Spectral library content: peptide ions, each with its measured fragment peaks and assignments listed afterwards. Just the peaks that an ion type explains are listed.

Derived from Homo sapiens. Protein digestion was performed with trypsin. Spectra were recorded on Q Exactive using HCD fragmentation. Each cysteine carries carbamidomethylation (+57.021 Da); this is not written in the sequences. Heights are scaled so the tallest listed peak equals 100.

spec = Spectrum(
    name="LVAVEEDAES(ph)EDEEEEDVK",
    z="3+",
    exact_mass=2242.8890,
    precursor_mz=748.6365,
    peakList=[(129.102, 14, "y1-H2O"), (130.086, 8, "y1-NH3"), (143.118, 29, "VA-CO internal"), (147.113, 26, "y1"), (171.113, 32, "VA internal"), (185.165, 100, "a2"), (213.160, 61, "b2"), (227.067, 4, "ED-H2O internal"), (229.119, 7, "VE internal"), (241.082, 17, "EE-H2O internal"), (245.078, 6, "ED internal"), (246.181, 28, "y2"), (259.091, 14, "EE internal"), (284.197, 34, "b3"), (300.158, 14, "AVE internal"), (355.270, 4, "a4"), (356.107, 18, "EED-H2O internal"), (361.209, 13, "y3"), (374.119, 8, "EED internal"), (383.266, 4, "b4"), (429.195, 3, "AVEE internal"), (473.185, 5, "VEED internal"), (490.251, 6, "y4"), (601.277, 4, "y5-H2O"), (619.292, 23, "y5"), (730.328, 5, "y6-H2O"), (753.291, 6, "y13-H3PO4²⁺"), (756.380, 5, "b7"), (827.409, 5, "b8"), (859.367, 14, "y7-H2O"), (877.387, 16, "y7"), (992.407, 17, "y8"), (1319.515, 22, "y11-H3PO4")]
)
How sure: high